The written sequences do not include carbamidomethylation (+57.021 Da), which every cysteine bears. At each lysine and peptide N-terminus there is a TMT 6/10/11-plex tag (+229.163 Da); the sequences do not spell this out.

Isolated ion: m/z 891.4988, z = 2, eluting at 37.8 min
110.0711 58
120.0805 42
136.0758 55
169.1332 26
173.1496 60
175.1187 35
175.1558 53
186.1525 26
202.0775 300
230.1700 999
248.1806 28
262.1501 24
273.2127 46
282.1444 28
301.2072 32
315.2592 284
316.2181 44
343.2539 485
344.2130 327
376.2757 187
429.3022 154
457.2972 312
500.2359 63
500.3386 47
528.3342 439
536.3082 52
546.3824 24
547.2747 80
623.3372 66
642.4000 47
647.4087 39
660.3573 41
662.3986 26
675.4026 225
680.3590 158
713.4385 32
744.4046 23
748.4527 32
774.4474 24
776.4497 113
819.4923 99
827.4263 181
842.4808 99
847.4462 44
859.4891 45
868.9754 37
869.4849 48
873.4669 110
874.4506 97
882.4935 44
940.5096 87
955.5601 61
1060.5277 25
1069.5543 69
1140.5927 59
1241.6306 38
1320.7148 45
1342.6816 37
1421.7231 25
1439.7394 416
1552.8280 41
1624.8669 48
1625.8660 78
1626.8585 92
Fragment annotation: 376.2757: y1, 536.3082: y2, 623.3372: y3, 680.3590: y4, 827.4263: y5, 940.5096: y6, 1069.5543: y7, 1140.5927: y8, 1241.6306: y9, 1342.6816: y10, 1439.7394: y11, 343.2539: b1, 642.4000: b4, 713.4385: b5, 842.4808: b6, 955.5601: b7, 1421.7231: y11-18, 315.2592: a1, 882.4935: precursor-18^2, 500.2359: internal PTTAE, 120.0805: Imm-F, 230.1700: tag ion
Top hit: LPTTAEIFGSCK - almost certain
Formula: C74[13C]8H134N16[15N]2O23S
Mass error: +1.8 ppm
Explained intensity: 50%
Bonds covered: 11 of 11
Observed mass: 1780.983 Da
Cleavage: one end was not made by the enzyme
Order not shown by the fragments: none

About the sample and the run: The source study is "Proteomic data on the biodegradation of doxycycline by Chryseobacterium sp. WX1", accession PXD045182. Biological source: Chryseobacterium sp. P567. Proteins were digested with trypsin. Mass spectrometer: Orbitrap Exploris 480. Fragmentation method: HCD.